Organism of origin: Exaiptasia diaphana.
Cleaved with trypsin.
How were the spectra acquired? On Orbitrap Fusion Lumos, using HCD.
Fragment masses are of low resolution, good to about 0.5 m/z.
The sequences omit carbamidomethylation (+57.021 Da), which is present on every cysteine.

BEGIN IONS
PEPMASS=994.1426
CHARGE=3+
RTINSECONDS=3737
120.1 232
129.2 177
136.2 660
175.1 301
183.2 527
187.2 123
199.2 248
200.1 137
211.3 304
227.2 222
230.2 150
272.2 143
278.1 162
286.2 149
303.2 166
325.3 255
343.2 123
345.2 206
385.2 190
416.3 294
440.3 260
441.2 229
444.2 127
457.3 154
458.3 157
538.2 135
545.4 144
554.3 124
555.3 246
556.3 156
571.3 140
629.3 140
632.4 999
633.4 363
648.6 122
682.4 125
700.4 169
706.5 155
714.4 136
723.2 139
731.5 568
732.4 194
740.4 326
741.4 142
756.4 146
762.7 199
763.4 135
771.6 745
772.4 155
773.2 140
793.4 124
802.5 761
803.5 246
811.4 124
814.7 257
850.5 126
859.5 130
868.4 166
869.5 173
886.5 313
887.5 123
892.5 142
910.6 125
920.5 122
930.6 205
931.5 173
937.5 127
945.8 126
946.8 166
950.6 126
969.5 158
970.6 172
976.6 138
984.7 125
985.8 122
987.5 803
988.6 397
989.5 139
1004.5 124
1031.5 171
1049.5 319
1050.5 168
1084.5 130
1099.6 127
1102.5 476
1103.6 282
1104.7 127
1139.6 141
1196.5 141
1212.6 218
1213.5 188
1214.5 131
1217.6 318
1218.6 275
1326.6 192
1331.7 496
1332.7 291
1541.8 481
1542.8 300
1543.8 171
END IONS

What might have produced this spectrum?
LLSQEEGEYYNIPINDDGQAVSELQR, 0.99

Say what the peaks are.
175.1 -> y1 | 303.2 -> y2 | 416.3 -> y3 | 545.4 -> y4 | 632.4 -> y5 | 731.5 -> y6 | 802.5 -> y7 | 930.6 -> y8 | 987.5 -> y9 | 1102.5 -> y10 | 1217.6 -> y11 | 1331.7 -> y12 | 723.2 -> y13 2+ | 1541.8 -> y14 | 771.6 -> y14 2+ | 227.2 -> b2 | 571.3 -> b5 | 700.4 -> b6 | 886.5 -> b8 | 1049.5 -> b9 | 1212.6 -> b10 | 1326.6 -> b11 | 969.5 -> y9-H2O | 970.6 -> y9-NH3 | 554.3 -> b5-NH3 | 740.4 -> b7-NH3 | 868.4 -> b8-H2O | 1031.5 -> b9-H2O | 199.2 -> a2 | 136.2 -> Y immonium | 633.4 -> y5 iso1 | 732.4 -> y6 iso1 | 741.4 -> b7-NH3 iso1 | 803.5 -> y7 iso1 | 887.5 -> b8 iso1 | 988.6 -> y9 iso1 | 1050.5 -> b9 iso1 | 1103.6 -> y10 iso1 | 1213.5 -> b10 iso1 | 1332.7 -> y12 iso1 | 1542.8 -> y14 iso1

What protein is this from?
Protein kinase C (A0A913XDW4), residues 275 to 300.

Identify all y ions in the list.
y1, y2, y3, y4, y5, y6, y7, y8, y9, y10, y11, y12, y13 and y14.